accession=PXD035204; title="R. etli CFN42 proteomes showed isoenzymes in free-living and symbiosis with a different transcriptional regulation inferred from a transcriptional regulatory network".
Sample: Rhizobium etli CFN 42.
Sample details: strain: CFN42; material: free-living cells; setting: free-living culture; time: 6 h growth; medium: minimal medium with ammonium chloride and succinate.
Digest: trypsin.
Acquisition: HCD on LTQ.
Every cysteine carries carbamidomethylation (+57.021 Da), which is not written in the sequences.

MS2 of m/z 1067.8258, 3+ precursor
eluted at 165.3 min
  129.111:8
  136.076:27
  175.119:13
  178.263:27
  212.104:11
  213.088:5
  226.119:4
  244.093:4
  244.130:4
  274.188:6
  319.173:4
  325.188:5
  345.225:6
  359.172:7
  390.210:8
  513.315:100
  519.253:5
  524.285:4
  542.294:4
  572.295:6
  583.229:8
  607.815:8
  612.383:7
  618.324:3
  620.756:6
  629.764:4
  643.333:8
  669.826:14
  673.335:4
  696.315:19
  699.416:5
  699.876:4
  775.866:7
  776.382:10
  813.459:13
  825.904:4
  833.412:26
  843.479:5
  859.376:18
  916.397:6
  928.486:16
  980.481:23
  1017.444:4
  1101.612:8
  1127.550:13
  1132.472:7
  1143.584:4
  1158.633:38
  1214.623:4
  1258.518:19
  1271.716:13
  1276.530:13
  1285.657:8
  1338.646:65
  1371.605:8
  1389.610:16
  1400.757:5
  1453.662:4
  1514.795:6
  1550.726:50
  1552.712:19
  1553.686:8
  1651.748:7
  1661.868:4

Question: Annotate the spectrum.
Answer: y(13) (1338.646) | y(15) (1550.726) | Imm-Y (136.076) | y(9) (833.412) | y(10) (980.481) | b(12)-H2O (1258.518) | b(6) (696.315) | b(7) (859.376) | b(13) (1389.610) | y(13)++ (669.826) | b(12) (1276.530) | y(1) (175.119) | y(11) (1127.550) | int PN (212.104) | b(5) (583.229) | y(4) (390.210) | b(13)-H2O (1371.605) | y(15)++ (775.866) | b(15) (1651.748) | b(10) (1132.472) | int PNF (359.172) | b(8) (916.397) | int PD (213.088) | y(5) (519.253) | b(12)-H2O++ (629.764) | y(3) (319.173) | y(14) (1453.662) | b(9) (1017.444) | y(6) (618.324)

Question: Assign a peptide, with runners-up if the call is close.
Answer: HANMELYGTDGSLYVPDPNFFGGTVEASGR
Estimated probability: 99%

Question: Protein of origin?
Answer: Probable oxidoreductase protein (RHE_CH02455, Q2K7F4), residues 252 to 281.

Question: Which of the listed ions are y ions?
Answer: y1, y3, y4, y5, y6, y9, y10, y11, y13, y14 and y15.